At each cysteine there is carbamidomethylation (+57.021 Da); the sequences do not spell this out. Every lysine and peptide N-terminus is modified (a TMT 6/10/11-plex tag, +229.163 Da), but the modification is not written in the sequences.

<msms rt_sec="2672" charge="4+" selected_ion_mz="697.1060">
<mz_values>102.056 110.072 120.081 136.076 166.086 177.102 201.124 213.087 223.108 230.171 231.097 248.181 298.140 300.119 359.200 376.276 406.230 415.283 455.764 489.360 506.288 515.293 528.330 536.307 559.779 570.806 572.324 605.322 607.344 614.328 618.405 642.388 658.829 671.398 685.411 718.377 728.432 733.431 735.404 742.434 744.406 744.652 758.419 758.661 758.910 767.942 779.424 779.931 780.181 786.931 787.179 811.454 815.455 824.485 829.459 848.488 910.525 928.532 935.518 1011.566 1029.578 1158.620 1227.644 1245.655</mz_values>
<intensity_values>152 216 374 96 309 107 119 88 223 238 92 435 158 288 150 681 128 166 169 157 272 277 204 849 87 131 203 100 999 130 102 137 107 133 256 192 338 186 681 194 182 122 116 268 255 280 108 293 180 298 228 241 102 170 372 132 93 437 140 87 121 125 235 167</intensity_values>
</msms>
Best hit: LYDMQHTPTPIGDETEPTIIER - 0.60
Ions assigned:
102.056 → Imm-E
110.072 → Imm-H
136.076 → Imm-Y
230.171 → tag ion
559.779 → b7++
658.829 → b9++
728.432 → y6

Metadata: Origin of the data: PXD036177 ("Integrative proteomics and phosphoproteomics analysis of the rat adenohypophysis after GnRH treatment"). The sample was sourced from Rattus norvegicus. Adenohypophysis lysed in 8 M urea, reduced, alkylated, trypsin digested, TMT labelled, high-pH reverse-phase fractionated, IMAC phosphopeptide enrichment; EASY-nLC 1200 nanoLC coupled to Q Exactive HF-X, DDA, MaxQuant. The sample: material: adenohypophysis; multiplexed conditions: negative control and GnRH (gonadorelin) treated. The digesting enzyme was trypsin. Frag. method: HCD.